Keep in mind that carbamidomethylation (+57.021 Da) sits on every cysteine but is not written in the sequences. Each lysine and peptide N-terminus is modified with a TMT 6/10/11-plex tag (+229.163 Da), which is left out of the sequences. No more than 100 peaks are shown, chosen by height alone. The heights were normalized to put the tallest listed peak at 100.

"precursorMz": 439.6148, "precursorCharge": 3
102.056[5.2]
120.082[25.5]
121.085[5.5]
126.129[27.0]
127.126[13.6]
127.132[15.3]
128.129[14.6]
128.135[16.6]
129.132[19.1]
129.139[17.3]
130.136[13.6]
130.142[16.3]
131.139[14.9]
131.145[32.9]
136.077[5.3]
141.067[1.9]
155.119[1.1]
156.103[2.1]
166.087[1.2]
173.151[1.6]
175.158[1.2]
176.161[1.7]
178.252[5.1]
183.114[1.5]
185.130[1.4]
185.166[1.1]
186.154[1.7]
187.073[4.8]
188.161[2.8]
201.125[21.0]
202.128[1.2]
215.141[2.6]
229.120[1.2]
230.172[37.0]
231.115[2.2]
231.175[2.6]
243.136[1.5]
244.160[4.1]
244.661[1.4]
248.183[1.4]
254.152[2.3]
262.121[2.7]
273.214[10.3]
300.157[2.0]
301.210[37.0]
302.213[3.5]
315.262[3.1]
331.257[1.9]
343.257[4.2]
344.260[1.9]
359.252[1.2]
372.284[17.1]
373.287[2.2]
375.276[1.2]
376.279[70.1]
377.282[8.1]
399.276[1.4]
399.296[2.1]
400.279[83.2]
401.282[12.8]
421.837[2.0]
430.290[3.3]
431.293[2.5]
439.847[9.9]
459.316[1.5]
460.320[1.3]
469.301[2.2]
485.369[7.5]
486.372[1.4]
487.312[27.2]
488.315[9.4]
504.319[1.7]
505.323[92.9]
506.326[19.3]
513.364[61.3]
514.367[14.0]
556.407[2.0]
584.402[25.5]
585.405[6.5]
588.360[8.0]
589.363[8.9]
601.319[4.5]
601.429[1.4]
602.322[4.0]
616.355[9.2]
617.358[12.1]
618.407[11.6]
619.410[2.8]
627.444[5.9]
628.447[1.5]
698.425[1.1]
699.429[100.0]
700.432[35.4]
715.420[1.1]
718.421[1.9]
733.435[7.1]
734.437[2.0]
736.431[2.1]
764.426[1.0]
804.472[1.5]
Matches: {"AVIADIEK": 0.99}
Chemical formula: C54[13C]8H107N11[15N]2O17; Calculated mass: 1315.8117 Da; Explained intensity: 85%; Backbone bonds with an ion: 7 of 7; Source protein: Homocitrate synthase (Dhaf_1522, B8FP49); Location: 77-84; Protein's organism: Desulfitobacterium hafniense
Interpreted peaks: 699.429 is b5, 505.323 is y2, 400.279 is b2, 376.279 is y1, 513.364 is b3, 301.210 is b1, 230.172 is cleaved tag, 700.432 is b5 isotope, 131.145 is reporter, 487.312 is y2-H2O, 126.129 is reporter, 584.402 is b4, 201.125 is internal DI-CO, 506.326 is y2 isotope, 129.132 is reporter, 129.139 is reporter, 372.284 is a2, 128.135 is reporter, 130.142 is reporter, 127.132 is reporter, 131.139 is reporter, 128.129 is reporter, 514.367 is b3 isotope, 127.126 is reporter, 130.136 is reporter, 401.282 is b2 isotope, 618.407 is y3, 273.214 is a1, 488.315 is y2-H2O isotope, 377.282 is y1 isotope, 485.369 is a3, 733.435 is y4, 585.405 is b4 isotope, 102.056 is immonium E, 187.073 is internal AD, 244.160 is y2-H2O++, 302.213 is b1 isotope, 619.410 is y3 isotope, 215.141 is internal IE-CO, 231.175 is cleaved tag isotope, 373.287 is a2 isotope, 300.157 is internal IAD, 734.437 is y4 isotope, 556.407 is a4, 804.472 is y5, 243.136 is internal IE, 486.372 is a3 isotope, 185.130 is internal IA, 244.661 is y2-H2O++ isotope, 202.128 is internal DI-CO isotope, 359.252 is y1-NH3, 229.120 is internal DI, 715.420 is y4-H2O

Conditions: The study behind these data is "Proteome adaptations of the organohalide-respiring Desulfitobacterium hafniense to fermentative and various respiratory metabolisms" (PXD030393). The sample is from Desulfitobacterium hafniense DCB-2. Recorded for this sample: strain: DCB-2; material: cells; extract: OFF-Gel peptide fraction; fraction: 02. Digestion enzyme: trypsin. Note that the data were acquired on Orbitrap Fusion Lumos with HCD fragmentation.